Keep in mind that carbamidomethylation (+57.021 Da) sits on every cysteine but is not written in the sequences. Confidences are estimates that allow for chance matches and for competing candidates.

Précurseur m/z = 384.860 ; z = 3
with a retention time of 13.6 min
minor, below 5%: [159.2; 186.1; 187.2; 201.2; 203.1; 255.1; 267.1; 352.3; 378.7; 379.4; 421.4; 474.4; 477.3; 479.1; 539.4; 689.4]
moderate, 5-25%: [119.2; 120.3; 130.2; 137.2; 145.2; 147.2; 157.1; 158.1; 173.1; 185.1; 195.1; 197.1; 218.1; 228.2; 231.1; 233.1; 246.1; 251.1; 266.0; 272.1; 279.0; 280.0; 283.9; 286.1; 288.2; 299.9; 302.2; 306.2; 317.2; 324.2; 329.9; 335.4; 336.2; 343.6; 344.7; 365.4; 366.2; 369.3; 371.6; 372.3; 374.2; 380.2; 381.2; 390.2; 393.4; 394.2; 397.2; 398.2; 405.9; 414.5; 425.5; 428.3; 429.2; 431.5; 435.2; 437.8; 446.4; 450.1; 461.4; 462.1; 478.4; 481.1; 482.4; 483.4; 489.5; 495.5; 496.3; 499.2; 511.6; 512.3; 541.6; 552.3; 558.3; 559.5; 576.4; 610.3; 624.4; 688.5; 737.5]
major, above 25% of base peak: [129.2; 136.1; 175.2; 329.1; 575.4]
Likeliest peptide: YDDAINASKR (very high)
Modified residues: none
Elemental formula: C48H77N15O18
Theoretical neutral mass: 1151.5571 Da
Share of listed intensity explained: 29%
Bond coverage: 8 of 9
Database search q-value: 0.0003
Protein match: Outer membrane protein assembly factor BamD (bamD, A0A2N9AQJ1)
Protein positions: 101-110
Organism: Methylorubrum extorquens
Measured neutral mass: 1151.558 Da
Order not shown by the fragments: S8-K9
Fragment matches:
136.1 → imm Y
575.4 → y5
175.2 → y1
576.4 → y5 iso1
380.2 → y7++
461.4 → y4
390.2 → y3
251.1 → a2
288.2 → y5++
495.5 → y9++
688.5 → y6
394.2 → b3
437.8 → y8++
689.4 → y6 iso1

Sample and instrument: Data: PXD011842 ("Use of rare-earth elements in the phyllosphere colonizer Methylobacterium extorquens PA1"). The sample analysed here came from Methylorubrum extorquens PA1. Experimental condition: strain: PA1; material: bacterial cells. The protease used was trypsin. The spectra come from Orbitrap Fusion, and fragmentation was by HCD. MS2 resolution: low (0.5 m/z tolerance).